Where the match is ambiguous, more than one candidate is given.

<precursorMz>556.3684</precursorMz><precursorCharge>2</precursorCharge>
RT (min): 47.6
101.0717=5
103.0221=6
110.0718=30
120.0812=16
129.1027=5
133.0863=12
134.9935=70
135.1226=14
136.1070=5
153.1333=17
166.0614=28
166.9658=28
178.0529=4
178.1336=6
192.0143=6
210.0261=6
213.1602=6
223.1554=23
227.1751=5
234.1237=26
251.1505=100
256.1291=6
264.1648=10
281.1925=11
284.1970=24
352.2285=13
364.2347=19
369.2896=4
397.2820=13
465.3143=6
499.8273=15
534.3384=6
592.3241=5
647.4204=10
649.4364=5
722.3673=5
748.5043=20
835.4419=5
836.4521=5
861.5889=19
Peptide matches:
#1 LHIVALIAQK(+6.02): high
Modifications: a heavy SILAC label on K10
Elemental formula: C46[13C]6H92N14O12
Calculated monoisotopic mass: 1110.7220 Da
Intensity explained: 61%
Source protein: Cytoskeleton-associated protein 5 (Ckap5, A2AGT5)
Protein positions: 662-671
Protein's organism: Mus musculus
Neutral mass: 1110.722 Da
Order not fixed by the main ion series: none
Peak identities:
101.07 Imm-Q
110.07 Imm-H
135.12 y1-H2O
136.11 y1-NH3
153.13 y1
213.16 IV internal
223.16 a2
227.18 LI internal
251.15 b2
264.16 y2-NH3
281.19 y2
284.20 IVA internal
352.23 y3
364.23 b3
397.28 IVAL internal
465.31 y4
499.83 y9^2
534.34 b5
647.42 b6
649.44 y6
748.50 y7
861.59 y8

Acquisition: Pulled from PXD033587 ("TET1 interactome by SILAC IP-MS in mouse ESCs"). Sample: Mus musculus. Protein cleavage by trypsin. Acquisition: HCD on LTQ Orbitrap Velos.